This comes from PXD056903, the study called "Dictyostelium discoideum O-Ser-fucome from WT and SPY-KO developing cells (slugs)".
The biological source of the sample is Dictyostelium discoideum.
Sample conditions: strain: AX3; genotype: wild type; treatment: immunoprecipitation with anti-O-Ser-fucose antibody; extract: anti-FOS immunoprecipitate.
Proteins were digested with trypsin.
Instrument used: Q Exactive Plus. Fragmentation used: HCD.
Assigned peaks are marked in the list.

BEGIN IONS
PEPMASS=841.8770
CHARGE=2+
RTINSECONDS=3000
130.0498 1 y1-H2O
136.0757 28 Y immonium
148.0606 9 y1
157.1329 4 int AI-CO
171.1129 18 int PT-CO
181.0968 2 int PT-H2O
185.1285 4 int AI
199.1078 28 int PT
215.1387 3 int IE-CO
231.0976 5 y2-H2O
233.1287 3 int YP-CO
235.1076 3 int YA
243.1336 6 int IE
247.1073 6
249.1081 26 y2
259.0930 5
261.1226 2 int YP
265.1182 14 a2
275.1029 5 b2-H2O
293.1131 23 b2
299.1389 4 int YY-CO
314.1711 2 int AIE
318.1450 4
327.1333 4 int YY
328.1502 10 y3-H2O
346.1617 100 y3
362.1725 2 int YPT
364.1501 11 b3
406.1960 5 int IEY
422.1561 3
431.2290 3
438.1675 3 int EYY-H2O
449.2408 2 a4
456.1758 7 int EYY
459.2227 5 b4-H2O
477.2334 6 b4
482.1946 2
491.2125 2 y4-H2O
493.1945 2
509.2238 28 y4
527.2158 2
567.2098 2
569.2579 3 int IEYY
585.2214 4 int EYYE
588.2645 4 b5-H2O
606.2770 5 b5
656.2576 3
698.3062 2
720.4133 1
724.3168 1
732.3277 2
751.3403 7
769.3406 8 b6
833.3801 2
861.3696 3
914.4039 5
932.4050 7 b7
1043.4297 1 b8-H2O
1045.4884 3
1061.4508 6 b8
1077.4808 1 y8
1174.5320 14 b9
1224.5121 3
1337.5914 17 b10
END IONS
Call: EYAIEYYEIYPTE
ID confidence: 0.99
Chemical formula: C80H107N13O27
Monoisotopic mass: 1681.7399 Da
Mass error: -0.3 ppm
Residues the ladder does not order: E1-Y2